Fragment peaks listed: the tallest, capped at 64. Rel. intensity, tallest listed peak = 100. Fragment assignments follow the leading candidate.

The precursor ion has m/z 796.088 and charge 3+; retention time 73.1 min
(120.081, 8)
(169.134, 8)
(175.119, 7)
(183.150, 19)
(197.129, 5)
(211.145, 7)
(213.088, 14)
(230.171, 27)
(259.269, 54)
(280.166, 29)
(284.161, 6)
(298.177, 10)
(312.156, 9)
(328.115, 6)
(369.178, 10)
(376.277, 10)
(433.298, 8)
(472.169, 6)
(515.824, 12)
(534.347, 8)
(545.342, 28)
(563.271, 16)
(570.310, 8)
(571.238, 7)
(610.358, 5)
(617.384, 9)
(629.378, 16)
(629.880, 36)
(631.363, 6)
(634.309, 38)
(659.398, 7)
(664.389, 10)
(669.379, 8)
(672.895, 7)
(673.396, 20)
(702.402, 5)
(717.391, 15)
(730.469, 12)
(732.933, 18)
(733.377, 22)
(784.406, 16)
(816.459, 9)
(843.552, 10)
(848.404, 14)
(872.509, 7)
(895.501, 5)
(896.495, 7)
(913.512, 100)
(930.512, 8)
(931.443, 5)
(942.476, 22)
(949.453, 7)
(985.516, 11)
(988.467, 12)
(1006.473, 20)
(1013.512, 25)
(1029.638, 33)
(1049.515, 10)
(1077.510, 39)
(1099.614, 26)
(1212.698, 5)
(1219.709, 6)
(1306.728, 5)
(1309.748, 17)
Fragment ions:
175.119  y1 +R
545.342  y5
717.391  y7 +GD
816.459  y8 +V
913.512  y9 +P
1099.614  y11 +SV
1212.698  y12 +I
1309.748  y13 +P
563.271  b3 +[TMT6plex]-GM[Oxidation]E
634.309  b4 +A
733.377  b5 +V
848.404  b6 +D
949.453  b7 +T
1006.473  b8 +G
1077.510  b9 +A
895.501  y9-H2O
570.310  b4-CH4SO
669.379  b5-CH4SO
784.406  b6-CH4SO
931.443  b7-H2O
942.476  b8-CH4SO
988.467  b8-H2O
1013.512  b9-CH4SO
1049.515  a9
169.134  int VP-CO
183.150  int PI-CO
197.129  int VP
211.145  int PI
280.166  int PIS-H2O
284.161  int SVP
298.177  int PIS
369.178  int PVGD
230.171  cleaved tag
Leading candidate: [TMT6plex]-GM[Oxidation]EAVDTGAPISVPVGDVTLGR (0.99)
Modified residues: a TMT 6/10/11-plex tag on the N-terminus and oxidation on M2; Calculated monoisotopic mass: 2385.2413 Da; Share of listed intensity explained: 61%; Cleavages seen: 14 of 21; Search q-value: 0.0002; From protein: ATP synthase subunit beta (atpD, P37809); Protein's organism: Bacillus subtilis; Neutral mass: 2385.242 Da; Residues whose order the peaks leave open: G1-E3, S12-V13, G16-D17, V18-G21

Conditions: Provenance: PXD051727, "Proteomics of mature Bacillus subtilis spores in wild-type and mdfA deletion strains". The analysed material came from Bacillus subtilis PY79. The digesting enzyme was trypsin. Mass spectrometer: Orbitrap Fusion.